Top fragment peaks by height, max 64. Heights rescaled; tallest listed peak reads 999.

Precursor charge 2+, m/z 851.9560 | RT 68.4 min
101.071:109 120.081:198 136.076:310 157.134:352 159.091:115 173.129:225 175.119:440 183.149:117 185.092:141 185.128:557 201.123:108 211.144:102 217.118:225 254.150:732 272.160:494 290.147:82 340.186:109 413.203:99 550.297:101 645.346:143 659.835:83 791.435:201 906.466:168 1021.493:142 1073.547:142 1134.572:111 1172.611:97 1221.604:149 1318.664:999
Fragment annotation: 175.119 (y1 +R); 290.147 (y2 +D); 550.297 (y4 +FI); 791.435 (y6 +QI); 906.466 (y7 +D); 1021.493 (y8 +D); 1134.572 (y9 +L); 1221.604 (y10 +S); 1318.664 (y11 +P); 659.835 (y11(2+)); 185.128 (b2 +AL); 272.160 (b3 +S); 254.150 (b3-H2O); 157.134 (a2); 173.129 (LS-CO internal); 183.149 (IP-CO internal); 185.092 (PS internal); 201.123 (LS internal); 211.144 (IP internal); 413.203 (PSLD internal); 101.071 (imm Q); 120.081 (imm F)
Candidates:
1. ALSIPSLDDQIFIDR (secure)
PTMs: none
Formula: C76H123N19O25
Matched intensity: 83%
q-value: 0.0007
Specificity: one end was not made by the enzyme
Order not shown by the fragments: A1-L2, Q10-I11, F12-I13

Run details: The sample derives from Synechococcus elongatus PCC 7942 = FACHB-805. Conditions of this sample: strain: PCC 7942; material: isolated thylakoid membranes; genotype: wild type; medium: BG11; treatment: growth light (40 µmol photons m-2 s-1); time: 14 days. Digest: trypsin. What were the spectra measured on? Q Exactive.